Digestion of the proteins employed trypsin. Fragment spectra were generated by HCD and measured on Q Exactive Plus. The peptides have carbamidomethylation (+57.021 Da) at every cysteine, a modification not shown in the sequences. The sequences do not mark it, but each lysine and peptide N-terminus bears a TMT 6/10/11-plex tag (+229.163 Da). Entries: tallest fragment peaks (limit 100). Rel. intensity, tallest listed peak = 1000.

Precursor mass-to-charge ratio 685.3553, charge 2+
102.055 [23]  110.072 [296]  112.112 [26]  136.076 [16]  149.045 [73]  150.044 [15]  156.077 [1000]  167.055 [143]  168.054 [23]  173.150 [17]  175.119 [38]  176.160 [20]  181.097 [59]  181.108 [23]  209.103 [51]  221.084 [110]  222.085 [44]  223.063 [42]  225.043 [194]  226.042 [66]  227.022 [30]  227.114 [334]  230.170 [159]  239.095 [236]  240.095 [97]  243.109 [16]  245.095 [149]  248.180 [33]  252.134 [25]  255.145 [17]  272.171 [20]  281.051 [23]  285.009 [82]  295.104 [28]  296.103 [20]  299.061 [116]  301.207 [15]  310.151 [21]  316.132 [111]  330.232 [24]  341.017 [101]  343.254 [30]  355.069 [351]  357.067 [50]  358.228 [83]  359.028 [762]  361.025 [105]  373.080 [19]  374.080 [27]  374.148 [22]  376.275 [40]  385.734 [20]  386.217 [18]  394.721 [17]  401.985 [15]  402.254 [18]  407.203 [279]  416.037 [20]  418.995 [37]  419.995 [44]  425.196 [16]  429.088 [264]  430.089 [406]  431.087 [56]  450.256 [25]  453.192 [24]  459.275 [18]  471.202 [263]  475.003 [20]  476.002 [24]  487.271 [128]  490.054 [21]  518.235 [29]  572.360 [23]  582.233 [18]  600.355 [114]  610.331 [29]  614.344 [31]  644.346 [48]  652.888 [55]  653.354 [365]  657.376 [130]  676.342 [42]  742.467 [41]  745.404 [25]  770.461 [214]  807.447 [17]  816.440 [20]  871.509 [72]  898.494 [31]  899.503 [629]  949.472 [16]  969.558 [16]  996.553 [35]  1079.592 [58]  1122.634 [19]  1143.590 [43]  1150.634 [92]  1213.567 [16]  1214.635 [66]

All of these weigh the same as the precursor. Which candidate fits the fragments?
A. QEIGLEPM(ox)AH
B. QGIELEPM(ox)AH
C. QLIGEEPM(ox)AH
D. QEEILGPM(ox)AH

Select A (QEIGLEPM(ox)AH). b and y ions matched to peaks: 13 for A, 11 for B, 10 for C and 10 for D.

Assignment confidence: near certain
Identified fragments:
  102.055 imm. E
  110.072 imm. H
  156.077 y1
  209.103 y2-H2O
  227.114 y2
  230.170 whole tag
  310.151 y3-CH4SO
  316.132 int PM(ox)A
  330.232 a1
  358.228 b1
  374.148 y3
  407.203 y4-CH4SO
  453.192 y4-H2O
  459.275 a2
  471.202 y4
  487.271 b2
  572.360 a3
  582.233 y5-H2O
  600.355 b3
  653.354 prec-CH4SO++
  657.376 b4
  676.342 prec-H2O++
  742.467 a5
  770.461 b5
  871.509 a6
  899.503 b6
  996.553 b7
  1079.592 b8-CH4SO
  1143.590 b8
  1150.634 b9-CH4SO
  1214.635 b9